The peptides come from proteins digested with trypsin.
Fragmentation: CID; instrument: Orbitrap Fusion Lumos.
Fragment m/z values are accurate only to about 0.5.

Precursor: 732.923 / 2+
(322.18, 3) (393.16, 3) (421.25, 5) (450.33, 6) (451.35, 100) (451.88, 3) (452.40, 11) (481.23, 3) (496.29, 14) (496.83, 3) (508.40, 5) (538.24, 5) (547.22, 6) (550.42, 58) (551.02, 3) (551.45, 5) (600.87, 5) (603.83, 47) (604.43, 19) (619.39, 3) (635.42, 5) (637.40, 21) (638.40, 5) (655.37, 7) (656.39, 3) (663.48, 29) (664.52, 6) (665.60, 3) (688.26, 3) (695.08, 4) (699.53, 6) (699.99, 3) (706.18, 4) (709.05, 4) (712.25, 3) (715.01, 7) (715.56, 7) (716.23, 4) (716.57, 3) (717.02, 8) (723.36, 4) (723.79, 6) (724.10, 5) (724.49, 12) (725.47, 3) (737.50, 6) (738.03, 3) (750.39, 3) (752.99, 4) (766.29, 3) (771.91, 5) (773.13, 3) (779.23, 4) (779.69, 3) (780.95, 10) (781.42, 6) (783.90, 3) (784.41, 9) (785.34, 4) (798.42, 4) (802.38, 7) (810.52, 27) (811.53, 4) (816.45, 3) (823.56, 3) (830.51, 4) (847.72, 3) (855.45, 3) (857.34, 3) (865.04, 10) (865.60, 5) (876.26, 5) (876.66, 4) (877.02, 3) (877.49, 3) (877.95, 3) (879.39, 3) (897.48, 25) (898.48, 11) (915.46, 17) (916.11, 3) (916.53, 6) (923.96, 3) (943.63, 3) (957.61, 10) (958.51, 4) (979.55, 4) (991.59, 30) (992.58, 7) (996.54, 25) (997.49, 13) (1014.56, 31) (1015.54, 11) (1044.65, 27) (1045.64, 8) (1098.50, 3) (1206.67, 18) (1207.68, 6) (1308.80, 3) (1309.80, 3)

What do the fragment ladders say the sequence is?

The precursor at m/z 732.923, charge 2+, has a neutral mass of 1463.831 Da.

Stepping through the y ions from the C-terminus, beginning from water plus a proton (19.018):
y1 451.35: +432.33 = K(+304.21)
y2 550.42: +99.07 = V
y3 663.48: +113.06 = L/I
y4 810.52: +147.04 = F
y5 957.61: +147.09 = F
y6 1044.65: +87.04 = S
Subtract the last y ion from the whole peptide (MH+): 420.19 = a gap, not read here

b series from the N-terminal end, starting value H+ (1.007):
b? 322.18: +321.17 = a gap, not read here
b? 421.25: +99.07 = V
b? 655.37: +234.12 = possibly A + Y, or F + S, or H + P, or M(+15.99) + S (order not shown)
b? 802.38: +147.01 = F
b? 915.46: +113.08 = L/I
b? 1014.56: +99.10 = V
Between the last b ion and the whole peptide (MH+ - H2O): 432.27 = K(+304.21)

From these steps alone: <321.17>VSFFLVK(+304.21). Any L could be I.

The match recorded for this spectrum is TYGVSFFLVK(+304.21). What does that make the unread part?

321.17 Da is TYG, whose residues add up to 321.132.
Whole peptide: calculated 1463.835 Da, measured 1463.831.

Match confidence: 0.99
Matched peaks: 451.35 [y1], 550.42 [y2], 663.48 [y3], 810.52 [y4], 957.61 [y5], 1044.65 [y6], 322.18 [b3], 421.25 [b4], 655.37 [b6], 802.38 [b7], 915.46 [b8], 1014.56 [b9], 637.40 [b6-H2O], 784.41 [b7-H2O], 897.48 [b8-H2O], 996.54 [b9-H2O], 638.40 [b6-H2O isotope], 656.39 [b6 isotope], 664.52 [y3 isotope], 785.34 [b7-H2O isotope], 811.53 [y4 isotope], 898.48 [b8-H2O isotope], 958.51 [y5 isotope], 997.49 [b9-H2O isotope], 1015.54 [b9 isotope], 1045.64 [y6 isotope]